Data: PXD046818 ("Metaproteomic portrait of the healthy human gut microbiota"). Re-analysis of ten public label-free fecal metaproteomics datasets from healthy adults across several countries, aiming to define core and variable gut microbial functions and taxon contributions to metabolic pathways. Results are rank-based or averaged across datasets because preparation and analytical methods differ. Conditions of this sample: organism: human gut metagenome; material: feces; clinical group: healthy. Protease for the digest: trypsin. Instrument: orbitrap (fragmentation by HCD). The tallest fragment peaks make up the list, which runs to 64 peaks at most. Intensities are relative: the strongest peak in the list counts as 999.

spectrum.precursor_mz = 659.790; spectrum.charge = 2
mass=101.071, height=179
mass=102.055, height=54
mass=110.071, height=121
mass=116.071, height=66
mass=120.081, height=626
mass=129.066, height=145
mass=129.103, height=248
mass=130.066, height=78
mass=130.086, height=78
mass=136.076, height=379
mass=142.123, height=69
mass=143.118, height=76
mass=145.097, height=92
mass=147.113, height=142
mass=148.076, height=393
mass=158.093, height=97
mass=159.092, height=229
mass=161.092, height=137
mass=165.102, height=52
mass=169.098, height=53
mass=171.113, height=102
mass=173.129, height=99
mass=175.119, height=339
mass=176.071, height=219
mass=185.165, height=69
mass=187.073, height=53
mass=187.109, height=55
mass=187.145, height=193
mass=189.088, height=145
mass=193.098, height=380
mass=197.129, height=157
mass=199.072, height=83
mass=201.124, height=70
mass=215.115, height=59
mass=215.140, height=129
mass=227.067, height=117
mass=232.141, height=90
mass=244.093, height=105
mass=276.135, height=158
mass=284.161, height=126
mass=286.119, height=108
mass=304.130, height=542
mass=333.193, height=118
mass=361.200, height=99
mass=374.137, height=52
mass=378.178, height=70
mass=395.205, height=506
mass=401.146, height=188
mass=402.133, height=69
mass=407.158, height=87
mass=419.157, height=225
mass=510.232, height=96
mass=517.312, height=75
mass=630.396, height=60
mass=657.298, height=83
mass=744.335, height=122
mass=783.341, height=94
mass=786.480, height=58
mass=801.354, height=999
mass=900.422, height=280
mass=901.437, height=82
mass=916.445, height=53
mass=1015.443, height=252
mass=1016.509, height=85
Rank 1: [Formyl]-FQDVGSFDYGR
Match confidence: probable
Next best: n/a
Monoisotopic mass: 1317.5626 Da | Explained intensity: 61% | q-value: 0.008 | Measured neutral mass: 1317.565 Da | Order not shown by the fragments: none
Annotation:
101.071  Imm-Q
120.081  Imm-F
136.076  Imm-Y
148.076  a1
158.093  y1-NH3
175.119  y1
176.071  b1
215.115  y2-NH3
232.141  y2
244.093  QD internal
276.135  a2
286.119  b2-H2O
304.130  b2
378.178  y3-NH3
395.205  y3
401.146  b3-H2O
402.133  b3-NH3
407.158  GSFD internal
419.157  b3
510.232  y4
657.298  y5
744.335  y6
783.341  y7-H2O
801.354  y7
900.422  y8
1015.443  y9